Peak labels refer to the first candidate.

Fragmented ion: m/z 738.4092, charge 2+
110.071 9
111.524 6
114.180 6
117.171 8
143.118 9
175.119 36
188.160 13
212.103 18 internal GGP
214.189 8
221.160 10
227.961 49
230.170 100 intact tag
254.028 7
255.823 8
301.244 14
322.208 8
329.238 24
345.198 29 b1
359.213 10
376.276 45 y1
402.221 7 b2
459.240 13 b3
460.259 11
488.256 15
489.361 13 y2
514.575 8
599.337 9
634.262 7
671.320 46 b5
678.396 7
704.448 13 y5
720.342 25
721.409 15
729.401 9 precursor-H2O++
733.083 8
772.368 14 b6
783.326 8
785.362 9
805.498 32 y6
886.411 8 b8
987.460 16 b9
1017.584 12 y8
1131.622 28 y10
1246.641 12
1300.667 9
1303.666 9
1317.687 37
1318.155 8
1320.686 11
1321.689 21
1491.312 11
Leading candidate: [+229.1629]-DGGPDTGGTLK[+229.1629]
Assignment confidence: firm, 99%
Elemental formula: C57[13C]8H108N14[15N]2O22
Error: +0.4 ppm
Explained intensity: 46%
Bond coverage: 8 of 10
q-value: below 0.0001
Protein's organism: Drosophila melanogaster
Precursor neutral mass: 1474.804 Da

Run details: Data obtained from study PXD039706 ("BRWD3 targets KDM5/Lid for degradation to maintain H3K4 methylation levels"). The sample analysed here came from Drosophila melanogaster. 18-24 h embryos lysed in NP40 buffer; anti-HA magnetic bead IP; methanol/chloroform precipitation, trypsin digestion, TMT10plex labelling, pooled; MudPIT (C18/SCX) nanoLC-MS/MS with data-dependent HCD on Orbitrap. Conditions of this sample: material: embryos; time: 18-24 h after egg laying; extract: anti-HA immunoprecipitation; mixed conditions: BRWD3-HA IP and Oregon-R control IP, 3 replicates each. Peptides were generated by digestion with trypsin. The fragmentation method was HCD, and the measurements were made on Orbitrap Fusion.